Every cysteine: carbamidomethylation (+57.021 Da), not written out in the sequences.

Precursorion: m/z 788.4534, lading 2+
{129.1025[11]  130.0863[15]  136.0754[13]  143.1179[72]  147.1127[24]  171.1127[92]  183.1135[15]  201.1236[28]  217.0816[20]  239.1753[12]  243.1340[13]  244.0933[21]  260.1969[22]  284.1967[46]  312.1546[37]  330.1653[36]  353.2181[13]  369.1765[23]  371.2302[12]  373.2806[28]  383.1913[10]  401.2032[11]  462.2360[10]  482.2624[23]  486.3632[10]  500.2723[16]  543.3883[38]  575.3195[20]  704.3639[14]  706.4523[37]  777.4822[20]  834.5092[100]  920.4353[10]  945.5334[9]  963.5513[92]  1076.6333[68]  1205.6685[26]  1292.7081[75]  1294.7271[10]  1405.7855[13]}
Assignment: AVISELEGAYGLLIK 99%
Modified residues: none | Intensity explained: 88% | Backbone bonds with an ion: 13 of 14 | Species: Verticillium dahliae | Measured neutral mass: 1574.892 Da | Order not fixed by the main ion series: A1-V2
Fragment ions: 147.11 (y1+), 260.20 (y2+), 373.28 (y3+), 486.36 (y4+), 543.39 (y5+), 706.45 (y6+), 777.48 (y7+), 834.51 (y8+), 963.55 (y9+), 1076.63 (y10+), 1205.67 (y11+), 1292.71 (y12+), 1405.79 (y13+), 171.11 (b2+), 284.20 (b3+), 371.23 (b4+), 500.27 (b5+), 129.10 (y1-H2O+), 130.09 (y1-NH3+), 945.53 (y9-H2O+), 353.22 (b4-H2O+), 482.26 (b5-H2O+), 143.12 (a2+), 183.11 (int IS-H2O), 201.12 (int IS), 217.08 (int SE), 243.13 (int EL), 312.15 (int ISE-H2O), 330.17 (int ISE), 136.08 (immonium Y)

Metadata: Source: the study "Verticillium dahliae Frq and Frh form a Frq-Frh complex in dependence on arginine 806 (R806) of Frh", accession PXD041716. The analysed material came from Verticillium dahliae JR2. The sample: strain: JR2; material: mycelium; medium: simulated xylem medium; time: 2 days; extract: GFP pull-down eluate. Protease for the digest: trypsin. The data come from Q Exactive HF. Fragments with a clear isotope pattern were recalculated as singly charged ions.